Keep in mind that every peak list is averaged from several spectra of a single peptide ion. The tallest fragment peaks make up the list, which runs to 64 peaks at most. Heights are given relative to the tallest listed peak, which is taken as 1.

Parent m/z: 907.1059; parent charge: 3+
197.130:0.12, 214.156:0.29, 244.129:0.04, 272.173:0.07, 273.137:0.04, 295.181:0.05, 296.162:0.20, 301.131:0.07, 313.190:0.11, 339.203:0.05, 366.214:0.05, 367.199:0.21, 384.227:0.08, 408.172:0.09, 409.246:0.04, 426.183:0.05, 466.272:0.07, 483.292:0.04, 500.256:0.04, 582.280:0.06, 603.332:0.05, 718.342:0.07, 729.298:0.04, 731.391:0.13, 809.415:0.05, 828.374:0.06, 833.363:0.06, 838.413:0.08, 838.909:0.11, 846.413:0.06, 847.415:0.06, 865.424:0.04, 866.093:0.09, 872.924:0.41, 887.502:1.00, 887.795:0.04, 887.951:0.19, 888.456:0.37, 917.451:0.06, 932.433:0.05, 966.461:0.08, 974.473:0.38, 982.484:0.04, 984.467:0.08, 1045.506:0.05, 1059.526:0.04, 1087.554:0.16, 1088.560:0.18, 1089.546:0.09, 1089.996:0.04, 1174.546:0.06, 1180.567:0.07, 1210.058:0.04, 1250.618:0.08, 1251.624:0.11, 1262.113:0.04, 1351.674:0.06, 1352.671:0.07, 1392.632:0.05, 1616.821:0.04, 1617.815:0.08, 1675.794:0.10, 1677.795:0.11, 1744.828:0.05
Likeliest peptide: QIAAVAEDGEP(+28.03)C(+57.02)VTYIGADGAGHYVK
Posterior probability: 0.99
PTMs: dimethylation on P11 and carbamidomethylation on C12
Molecular formula: C119H183N31O40S
Intensity explained: 40%
Bonds covered: 13 of 25
Residues whose order the peaks leave open: Q1-A3, A6-E10, P11-V13, G20-A21, G22-H23, Y24-K26
Identified fragments:
409.246,y_3
603.332,y_5
731.391,y_7
846.413,y_8
917.451,y_9
974.473,y_10
1087.554,y_11
1250.618,y_12
1351.674,y_13
313.190,b_3
384.227,b_4
483.292,b_5
984.467,b_10
295.181,b_3-H2O
296.162,b_3-NH3
366.214,b_4-H2O
367.199,b_4-NH3
466.272,b_5-NH3
966.461,b_10-H2O
214.156,a_2
847.415,y_8 isotope
1088.560,y_11 isotope
1089.546,y_11 2nd isotope
1251.624,y_12 isotope
1352.671,y_13 isotope

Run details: Sample origin: Escherichia coli. Fragmentation | HCD.